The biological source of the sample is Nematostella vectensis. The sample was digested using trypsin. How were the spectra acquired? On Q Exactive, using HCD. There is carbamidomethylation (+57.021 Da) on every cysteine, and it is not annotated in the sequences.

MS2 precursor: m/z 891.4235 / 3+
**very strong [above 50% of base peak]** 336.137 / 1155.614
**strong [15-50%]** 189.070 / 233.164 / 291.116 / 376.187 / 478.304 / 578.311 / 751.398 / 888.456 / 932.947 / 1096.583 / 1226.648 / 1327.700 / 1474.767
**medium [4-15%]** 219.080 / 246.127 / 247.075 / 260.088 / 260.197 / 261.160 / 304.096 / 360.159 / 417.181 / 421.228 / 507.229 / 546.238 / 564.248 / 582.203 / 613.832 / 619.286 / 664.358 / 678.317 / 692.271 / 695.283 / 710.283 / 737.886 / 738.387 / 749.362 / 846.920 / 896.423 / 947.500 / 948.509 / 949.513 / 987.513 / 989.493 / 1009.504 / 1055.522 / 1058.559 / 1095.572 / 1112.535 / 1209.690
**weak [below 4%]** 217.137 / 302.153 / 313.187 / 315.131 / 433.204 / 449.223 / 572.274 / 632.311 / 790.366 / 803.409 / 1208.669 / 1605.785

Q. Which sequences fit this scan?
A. GMFIDMIGDSMFTAPAVHSADAFIK, 99%

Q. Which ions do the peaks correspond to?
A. {"y11": 1155.61, "b3": 336.14, "y13": 1327.70, "y12": 1226.65, "y18^2": 932.95, "y8": 888.46, "y11^2": 578.31, "int(FI-28)": 233.16, "b2": 189.07, "int(FID)": 376.19, "y7": 751.40, "y14": 1474.77, "y4": 478.30, "b6": 695.28, "y21^2": 1112.54, "y6": 664.36, "int(IDM)": 360.16, "b5": 564.25, "y19^2": 989.49, "y16^2": 846.92, "y2": 260.20, "int(DM)": 247.08, "y14^2 iso1": 738.39, "y9": 987.51, "b5-18": 546.24, "int(SM)": 219.08, "y12^2": 613.83, "int(GDS)": 260.09, "y10": 1058.56, "int(MFID)": 507.23, "y14^2": 737.89, "int(FI)": 261.16, "int(DMIG)": 417.18, "a4": 421.23, "y15^2": 803.41, "b4": 449.22, "y15": 1605.79, "int(MIG)": 302.15, "b7-18": 790.37}

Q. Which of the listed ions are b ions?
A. b2, b3, b4, b5 and b6.

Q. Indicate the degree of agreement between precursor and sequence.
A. The deviation from the calculated m/z of 891.4234 is +0.1 ppm.

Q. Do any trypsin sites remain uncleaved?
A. No.

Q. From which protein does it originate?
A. Carboxylic ester hydrolase (NEMVEDRAFT_v1g244109, A7SBE0), residues 393 to 417.